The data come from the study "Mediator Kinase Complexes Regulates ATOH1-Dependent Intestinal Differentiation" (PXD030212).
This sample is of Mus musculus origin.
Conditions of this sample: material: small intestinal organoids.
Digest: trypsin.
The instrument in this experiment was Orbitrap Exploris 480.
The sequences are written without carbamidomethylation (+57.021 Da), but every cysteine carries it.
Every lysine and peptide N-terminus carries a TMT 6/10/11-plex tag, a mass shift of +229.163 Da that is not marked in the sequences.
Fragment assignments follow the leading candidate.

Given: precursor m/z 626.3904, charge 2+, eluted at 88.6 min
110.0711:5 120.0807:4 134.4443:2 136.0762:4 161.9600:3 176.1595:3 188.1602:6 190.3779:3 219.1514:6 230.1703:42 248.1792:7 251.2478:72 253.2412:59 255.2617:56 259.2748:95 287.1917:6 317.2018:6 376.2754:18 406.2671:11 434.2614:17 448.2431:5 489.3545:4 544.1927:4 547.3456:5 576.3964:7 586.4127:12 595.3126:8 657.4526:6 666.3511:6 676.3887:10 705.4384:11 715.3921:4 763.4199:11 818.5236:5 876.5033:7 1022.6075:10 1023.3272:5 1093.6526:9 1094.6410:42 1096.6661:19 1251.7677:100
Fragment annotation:
120.08 → immonium F
230.17 → intact tag
287.19 → b(1)
376.28 → y(1)
406.27 → a(2)
434.26 → b(2)
489.35 → y(2)
547.35 → b(3)
705.44 → y(4)
763.42 → b(5)
818.52 → y(5)
876.50 → b(6)
1251.77 → precursor
Potential peptides: {"GFLDTLK": "70%", "something unlisted": "30%"}
Measured neutral mass: 1250.766 Da